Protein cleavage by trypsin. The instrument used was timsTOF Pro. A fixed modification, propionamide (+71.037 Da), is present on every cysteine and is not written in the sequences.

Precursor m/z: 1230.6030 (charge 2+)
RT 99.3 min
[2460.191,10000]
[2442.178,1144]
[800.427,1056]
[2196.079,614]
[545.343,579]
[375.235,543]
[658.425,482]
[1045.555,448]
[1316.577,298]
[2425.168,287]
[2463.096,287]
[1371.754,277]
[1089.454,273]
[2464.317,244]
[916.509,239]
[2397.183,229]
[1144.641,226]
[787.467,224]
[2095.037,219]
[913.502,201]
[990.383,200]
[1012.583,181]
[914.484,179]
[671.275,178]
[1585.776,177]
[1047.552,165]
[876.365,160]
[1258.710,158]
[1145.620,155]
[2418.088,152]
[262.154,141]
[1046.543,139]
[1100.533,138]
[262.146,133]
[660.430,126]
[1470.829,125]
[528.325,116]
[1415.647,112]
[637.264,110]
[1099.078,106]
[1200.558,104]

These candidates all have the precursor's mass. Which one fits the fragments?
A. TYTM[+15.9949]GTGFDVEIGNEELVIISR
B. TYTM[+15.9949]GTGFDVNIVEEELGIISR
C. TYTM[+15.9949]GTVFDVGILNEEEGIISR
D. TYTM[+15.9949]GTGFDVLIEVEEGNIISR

Best fit: B
Matched b and y ions: 9 for A, 17 for B, 6 for C and 9 for D.

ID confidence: very strong
Marked peaks: y2 at 262.154; y3 at 375.235; y5 at 545.343; y6 at 658.425; y7 at 787.467; y8 at 916.509; y9 at 1045.555; y10 at 1144.641; y12 at 1371.754; y13 at 1470.829; y19 at 2095.037; y20 at 2196.079; b6 at 671.275; b9 at 990.383; b10 at 1089.454; b12 at 1316.577; b13 at 1415.647; precursor at 2460.191